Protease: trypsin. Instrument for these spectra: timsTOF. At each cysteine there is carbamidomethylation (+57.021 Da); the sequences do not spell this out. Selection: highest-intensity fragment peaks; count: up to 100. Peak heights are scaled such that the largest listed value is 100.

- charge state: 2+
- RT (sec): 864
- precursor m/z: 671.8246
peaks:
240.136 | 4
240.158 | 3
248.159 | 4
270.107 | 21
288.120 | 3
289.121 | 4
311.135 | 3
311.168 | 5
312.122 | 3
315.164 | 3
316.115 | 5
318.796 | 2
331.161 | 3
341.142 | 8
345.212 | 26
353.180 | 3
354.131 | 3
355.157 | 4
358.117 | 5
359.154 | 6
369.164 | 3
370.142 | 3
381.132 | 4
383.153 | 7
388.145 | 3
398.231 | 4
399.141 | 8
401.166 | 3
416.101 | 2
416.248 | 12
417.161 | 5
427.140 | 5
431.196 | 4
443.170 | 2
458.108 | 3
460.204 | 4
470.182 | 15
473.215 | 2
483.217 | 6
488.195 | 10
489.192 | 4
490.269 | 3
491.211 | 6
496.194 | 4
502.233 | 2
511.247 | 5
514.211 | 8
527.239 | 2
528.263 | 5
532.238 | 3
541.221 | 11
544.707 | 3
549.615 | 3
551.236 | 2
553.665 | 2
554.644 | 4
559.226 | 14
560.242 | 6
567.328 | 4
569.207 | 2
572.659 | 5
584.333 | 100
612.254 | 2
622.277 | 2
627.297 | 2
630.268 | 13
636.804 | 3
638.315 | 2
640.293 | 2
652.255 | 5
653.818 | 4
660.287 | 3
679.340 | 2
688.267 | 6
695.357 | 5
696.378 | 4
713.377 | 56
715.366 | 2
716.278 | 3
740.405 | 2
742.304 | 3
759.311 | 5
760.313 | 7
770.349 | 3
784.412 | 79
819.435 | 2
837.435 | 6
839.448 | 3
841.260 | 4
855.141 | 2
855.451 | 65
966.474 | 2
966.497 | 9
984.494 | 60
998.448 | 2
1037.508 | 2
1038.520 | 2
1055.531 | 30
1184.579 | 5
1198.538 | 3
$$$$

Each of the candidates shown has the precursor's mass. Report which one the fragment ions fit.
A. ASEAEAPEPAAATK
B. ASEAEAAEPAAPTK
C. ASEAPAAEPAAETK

Best fit: B
Totals of matched b and y ions: 11 for A, 18 for B and 8 for C.

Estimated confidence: near certain
Matched peaks: 248.16: y2 | 270.11: b3-18 | 288.12: b3 | 331.16: a4 | 341.14: b4-18 | 345.21: y3 | 359.15: b4 | 401.17: int EAEA | 416.25: y4 | 417.16: int SEAE | 460.20: a5 | 470.18: b5-18 | 488.20: b5 | 528.26: y11^2 | 541.22: b6-18 | 559.23: b6 | 584.33: y6 | 612.25: b7-18 | 627.30: y13-18^2 | 630.27: b7 | 713.38: y7 | 759.31: b8 | 784.41: y8 | 837.44: y9-18 | 855.45: y9 | 966.47: y10-18 | 984.49: y10 | 998.45: b11 | 1037.51: y11-18 | 1038.52: y11-18 iso1 | 1055.53: y11 | 1184.58: y12